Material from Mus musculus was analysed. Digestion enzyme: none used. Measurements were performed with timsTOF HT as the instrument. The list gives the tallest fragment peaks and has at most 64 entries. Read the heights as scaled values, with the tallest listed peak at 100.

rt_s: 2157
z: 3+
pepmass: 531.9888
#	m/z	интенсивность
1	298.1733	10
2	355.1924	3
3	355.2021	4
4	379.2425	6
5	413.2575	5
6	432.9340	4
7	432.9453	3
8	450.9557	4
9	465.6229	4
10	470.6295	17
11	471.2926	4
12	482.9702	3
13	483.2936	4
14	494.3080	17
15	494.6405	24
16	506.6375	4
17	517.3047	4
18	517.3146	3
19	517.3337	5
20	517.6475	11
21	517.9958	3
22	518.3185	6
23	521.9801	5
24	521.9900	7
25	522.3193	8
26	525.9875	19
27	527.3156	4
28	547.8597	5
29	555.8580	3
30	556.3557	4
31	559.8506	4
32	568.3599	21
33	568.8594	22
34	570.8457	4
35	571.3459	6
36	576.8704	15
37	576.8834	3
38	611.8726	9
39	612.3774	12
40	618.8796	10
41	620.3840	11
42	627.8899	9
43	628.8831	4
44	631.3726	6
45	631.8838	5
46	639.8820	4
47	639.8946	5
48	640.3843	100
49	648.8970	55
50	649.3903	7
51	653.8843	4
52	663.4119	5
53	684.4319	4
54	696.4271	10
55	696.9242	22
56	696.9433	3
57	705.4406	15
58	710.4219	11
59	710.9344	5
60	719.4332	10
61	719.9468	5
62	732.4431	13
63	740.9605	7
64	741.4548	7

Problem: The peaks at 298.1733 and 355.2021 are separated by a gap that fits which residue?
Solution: Subtraction gives 57.0288, which matches the residue mass of glycine (G) (57.0215).

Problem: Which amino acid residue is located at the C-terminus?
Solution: Arginine, i.e. R.

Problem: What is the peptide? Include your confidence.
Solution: [Acetyl]-AALGSPARTLRGLLR
Match probability: 0.99

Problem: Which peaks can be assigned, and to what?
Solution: 298.1733 -> b3, 355.2021 -> b4, 432.9340 -> y12^3+, 470.6295 -> y13^3+, 494.3080 -> y14^3+, 494.6405 -> y14^3+ isotope, 525.9875 -> parent-H2O^3+, 568.3599 -> y10-NH3^2+, 568.8594 -> y10-NH3^2+ isotope, 576.8704 -> y10^2+, 611.8726 -> y11-NH3^2+, 612.3774 -> y11-NH3^2+ isotope, 620.3840 -> y11^2+, 639.8946 -> y12-H2O^2+, 640.3843 -> y12-NH3^2+, 648.8970 -> y12^2+, 653.8843 -> b13^2+, 696.4271 -> y13-H2O^2+, 696.9242 -> y13-NH3^2+, 705.4406 -> y13^2+, 710.4219 -> b14^2+, 732.4431 -> y14-NH3^2+, 740.9605 -> y14^2+